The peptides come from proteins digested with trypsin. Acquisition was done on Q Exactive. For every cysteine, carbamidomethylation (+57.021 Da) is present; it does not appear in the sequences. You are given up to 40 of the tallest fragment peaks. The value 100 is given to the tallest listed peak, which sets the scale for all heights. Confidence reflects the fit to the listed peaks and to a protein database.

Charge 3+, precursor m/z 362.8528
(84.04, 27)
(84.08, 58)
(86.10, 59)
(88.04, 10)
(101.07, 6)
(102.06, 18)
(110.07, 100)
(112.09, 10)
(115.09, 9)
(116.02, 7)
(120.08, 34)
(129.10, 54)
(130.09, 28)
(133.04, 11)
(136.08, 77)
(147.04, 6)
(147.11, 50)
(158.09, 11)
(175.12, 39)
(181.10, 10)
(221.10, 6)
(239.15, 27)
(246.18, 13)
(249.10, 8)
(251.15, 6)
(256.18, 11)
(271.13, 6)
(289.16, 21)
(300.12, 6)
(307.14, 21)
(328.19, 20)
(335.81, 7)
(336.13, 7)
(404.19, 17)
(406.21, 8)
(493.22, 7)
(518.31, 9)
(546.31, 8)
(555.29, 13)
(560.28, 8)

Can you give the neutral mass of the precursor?
1085.537 Da = 3 × (m/z − 1.00728).

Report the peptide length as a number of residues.
The peptide has 9 residues.

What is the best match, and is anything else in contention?
LREFHDGGR
How sure: 98%
Runners-up: -

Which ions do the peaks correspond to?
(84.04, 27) immonium E-18
(84.08, 58) ?
(86.10, 59) immonium L/I
(88.04, 10) immonium D
(101.07, 6) ?
(102.06, 18) immonium E
(110.07, 100) immonium H
(112.09, 10) immonium R-17
(115.09, 9) ?
(116.02, 7) ?
(120.08, 34) immonium F
(129.10, 54) ?
(130.09, 28) ?
(133.04, 11) ?
(136.08, 77) ?
(147.04, 6) ?
(147.11, 50) ?
(158.09, 11) y(1)-17
(175.12, 39) y(1)
(181.10, 10) ?
(221.10, 6) ?
(239.15, 27) ?
(246.18, 13) ?
(249.10, 8) ?
(251.15, 6) ?
(256.18, 11) ?
(271.13, 6) y(5)^2
(289.16, 21) y(3)
(300.12, 6) ?
(307.14, 21) ?
(328.19, 20) ?
(335.81, 7) ?
(336.13, 7) ?
(404.19, 17) y(4)
(406.21, 8) ?
(493.22, 7) ?
(518.31, 9) a(4)
(546.31, 8) b(4)
(555.29, 13) ?
(560.28, 8) ?

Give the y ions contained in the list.
y1, y3, y4 and y5.

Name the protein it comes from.
Androgen-dependent TFPI-regulating protein (Adtrp, Q8C138), residues 34 to 42.

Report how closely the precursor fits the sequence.
Using the theoretical m/z of 362.8528, one obtains an error of -0.1 ppm.